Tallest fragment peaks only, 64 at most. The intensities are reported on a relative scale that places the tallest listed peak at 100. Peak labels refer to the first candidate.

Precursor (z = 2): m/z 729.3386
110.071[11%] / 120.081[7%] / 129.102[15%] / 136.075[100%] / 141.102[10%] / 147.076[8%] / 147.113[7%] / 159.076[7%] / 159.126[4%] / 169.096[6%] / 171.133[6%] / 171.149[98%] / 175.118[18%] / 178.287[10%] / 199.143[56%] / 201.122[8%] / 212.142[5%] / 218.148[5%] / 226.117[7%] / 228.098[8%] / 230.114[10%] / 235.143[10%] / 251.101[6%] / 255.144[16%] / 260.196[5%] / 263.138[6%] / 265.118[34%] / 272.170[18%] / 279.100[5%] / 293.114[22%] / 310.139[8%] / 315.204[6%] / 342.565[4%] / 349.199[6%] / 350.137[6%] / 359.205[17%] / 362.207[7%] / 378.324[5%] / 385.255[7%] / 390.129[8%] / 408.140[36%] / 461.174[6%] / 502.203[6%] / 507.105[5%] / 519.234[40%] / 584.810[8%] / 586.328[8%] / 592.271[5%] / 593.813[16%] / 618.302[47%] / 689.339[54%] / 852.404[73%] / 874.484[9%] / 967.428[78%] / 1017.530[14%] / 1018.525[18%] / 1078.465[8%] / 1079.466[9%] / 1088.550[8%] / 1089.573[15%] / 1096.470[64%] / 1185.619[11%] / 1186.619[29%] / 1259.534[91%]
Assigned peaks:
175.118 y1 +R
272.170 y2 +P
359.205 y3 +S
519.234 y4 +C[Carbamidomethyl]
618.302 y5 +V
689.339 y6 +A
852.404 y7 +Y
967.428 y8 +D
1096.470 y9 +E
1259.534 y10 +Y
199.143 b2 +VV
362.207 b3 +Y
255.144 y2-NH3
502.203 y4-NH3
1078.465 y9-H2O
171.149 a2
235.143 int VY-CO
251.101 int DY-CO
263.138 int VY
265.118 int YE-CO
279.100 int DY
293.114 int YE
350.137 int DYA
390.129 int YED-H2O
408.140 int YED
136.075 immonium Y
1079.466 y9-H2O M+1
First choice: VVYEDYAVC[Carbamidomethyl]SPR
Certainty: 99%
Mods: carbamidomethylation on C9
Molecular formula: C64H96N16O21S
Error: -2.1 ppm
Backbone bonds with an ion: 10 of 11
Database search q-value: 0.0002
Measured neutral mass: 1456.663 Da
Apparently also in the isolation window: SALPAGSTSVSNPLR (2+), giving b2 159.076, y3 385.255, y5 586.328, y10 1017.530, y12 1185.619

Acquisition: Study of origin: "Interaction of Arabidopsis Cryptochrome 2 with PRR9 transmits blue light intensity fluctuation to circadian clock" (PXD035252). The biological source of the sample is Arabidopsis thaliana. Sample conditions: genotype: PRR9:PRR9-GFP transgenic; material: seedlings; treatment: blue light 40 µmol m-2 s-1; time: 5 h blue light from ZT0 (ZT5); medium: MS medium with 3% sucrose; extract: GFP-Trap immunoprecipitation of PRR9-GFP, on-bead trypsin digest. The enzyme used for digestion was trypsin. The instrument in this experiment was Orbitrap Fusion Lumos; ions were fragmented by HCD.